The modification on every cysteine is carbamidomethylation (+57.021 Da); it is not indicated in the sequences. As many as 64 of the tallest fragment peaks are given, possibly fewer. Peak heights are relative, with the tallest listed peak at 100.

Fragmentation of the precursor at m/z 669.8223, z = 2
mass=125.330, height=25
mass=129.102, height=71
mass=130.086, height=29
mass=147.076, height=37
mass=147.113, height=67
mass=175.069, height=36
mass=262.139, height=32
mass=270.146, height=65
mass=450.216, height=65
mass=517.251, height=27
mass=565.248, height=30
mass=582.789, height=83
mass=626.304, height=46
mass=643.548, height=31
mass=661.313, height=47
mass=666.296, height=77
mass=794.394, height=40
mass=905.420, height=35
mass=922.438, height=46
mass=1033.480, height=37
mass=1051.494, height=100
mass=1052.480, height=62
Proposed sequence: SSIEQKTDTSDK (very high)
Modifications: none; Chemical formula: C53H91N15O25; Theoretical neutral mass: 1337.6311 Da; Precursor mass error: -0.8 ppm; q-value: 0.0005; Measured neutral mass: 1337.630 Da
Peak annotations:
ion	m/z
y9	1051.49
y10^2	582.79
y6	666.30
y1-H2O	129.10
y1	147.11
b3-H2O	270.15
y4	450.22
p-NH3^2	661.31
y8	922.44
y11^2	626.30
y7	794.39
y9-H2O	1033.48
a2	147.08
b2	175.07
y8-NH3	905.42
y2	262.14
y5	565.25
y1-NH3	130.09
y9-H2O^2	517.25

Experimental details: Species listed for the study: Homo sapiens and Mus musculus. Sample conditions: strain: C57BL/6; material: cerebellum; genotype: Sacs knockout; extract: whole tissue lysate (8 M urea); method: Orbitrap Exploris 480. The proteins had been digested by trypsin. The fragmentation method was HCD.